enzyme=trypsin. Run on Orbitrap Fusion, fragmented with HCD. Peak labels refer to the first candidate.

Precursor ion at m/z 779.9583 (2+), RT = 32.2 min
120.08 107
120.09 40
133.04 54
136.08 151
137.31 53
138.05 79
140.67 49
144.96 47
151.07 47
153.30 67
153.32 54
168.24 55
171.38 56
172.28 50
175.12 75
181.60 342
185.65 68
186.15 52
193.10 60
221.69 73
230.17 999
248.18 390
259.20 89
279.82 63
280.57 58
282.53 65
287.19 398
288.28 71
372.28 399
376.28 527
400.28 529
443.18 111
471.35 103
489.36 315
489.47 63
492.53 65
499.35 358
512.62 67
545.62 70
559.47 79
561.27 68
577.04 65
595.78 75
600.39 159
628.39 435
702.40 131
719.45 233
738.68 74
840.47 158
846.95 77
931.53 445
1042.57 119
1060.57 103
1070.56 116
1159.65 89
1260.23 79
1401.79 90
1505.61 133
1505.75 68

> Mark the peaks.
cleaved tag (230.17); a1 (259.20); b1 (287.19); a2 (372.28); y1 (376.28); b2 (400.28); internal EPDT (443.18); a3 (471.35); y2 (489.36); b3 (499.35); y3-H2O (600.39); b4 (628.39); y4 (719.45); b6 (840.47); y6 (931.53); y7-H2O (1042.57); y7 (1060.57); b8 (1070.56); y8 (1159.65)

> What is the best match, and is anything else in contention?
(tmt)-GIVEPDTEIK(tmt)
Estimated confidence: 0.99
Not ruled out: -

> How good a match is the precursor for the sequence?
Expected m/z 779.9583; deviation +0.1 ppm.

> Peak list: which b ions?
b1, b2, b3, b4, b6 and b8.

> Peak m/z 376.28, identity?
mz=376.28; ion=y1; description=the last residue (K), charge 1+